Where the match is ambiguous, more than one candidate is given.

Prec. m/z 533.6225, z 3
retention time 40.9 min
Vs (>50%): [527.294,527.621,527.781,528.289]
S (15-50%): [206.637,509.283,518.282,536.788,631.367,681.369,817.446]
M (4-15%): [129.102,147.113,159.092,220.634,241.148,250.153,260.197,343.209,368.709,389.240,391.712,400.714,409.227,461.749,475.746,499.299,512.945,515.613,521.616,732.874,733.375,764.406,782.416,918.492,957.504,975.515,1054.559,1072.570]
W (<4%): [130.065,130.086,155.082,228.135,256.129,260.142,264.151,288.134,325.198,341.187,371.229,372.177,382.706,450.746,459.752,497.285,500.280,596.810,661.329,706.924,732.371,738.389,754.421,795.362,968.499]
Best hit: RVSPSPGTWLEEIK (confident)
Calculated monoisotopic mass: 1597.8464 Da; Mass error: -0.5 ppm; Bond coverage: 11 of 13; Order not shown by the fragments: R1-S3
Labelled peaks: 527.294 [b5] | 527.621 [p-H2O+++] | 527.781 [y9-H2O++] | 536.788 [y9++] | 631.367 [y5] | 518.282 [y4] | 817.446 [y6] | 509.283 [b5-H2O] | 681.369 [b7] | 343.209 [b3] | 260.197 [y2] | 782.416 [b8] | 159.092 [imm. W] | 499.299 [a5] | 975.515 [y8] | 1054.559 [y9-H2O] | 475.746 [b9-H2O++] | 147.113 [y1] | 957.504 [y8-H2O] | 1072.570 [y9] | 918.492 [y7] | 764.406 [b8-H2O] | 400.714 [y6-NH3++] | 409.227 [y6++] | 391.712 [b8++] | 129.102 [y1-H2O] | 389.240 [y3] | 220.634 [b4++] | 450.746 [y7-H2O++] | 264.151 [b5++] | 341.187 [b7++] | 968.499 [b9] | 256.129 [int. PGT] | 596.810 [b11-H2O++] | 372.177 [int. LEE] | 661.329 [b12-H2O++] | 459.752 [y7++] | 155.082 [int. PG] | 130.086 [y1-NH3] | 371.229 [y3-H2O] | 288.134 [int. TW] | 325.198 [b3-H2O] | 382.706 [b8-H2O++] | 754.421 [a8]

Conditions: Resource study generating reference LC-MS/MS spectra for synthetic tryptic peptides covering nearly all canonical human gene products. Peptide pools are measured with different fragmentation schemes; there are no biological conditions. Sample details: run type: standard. Frag. method: HCD. Source: synthetic peptides.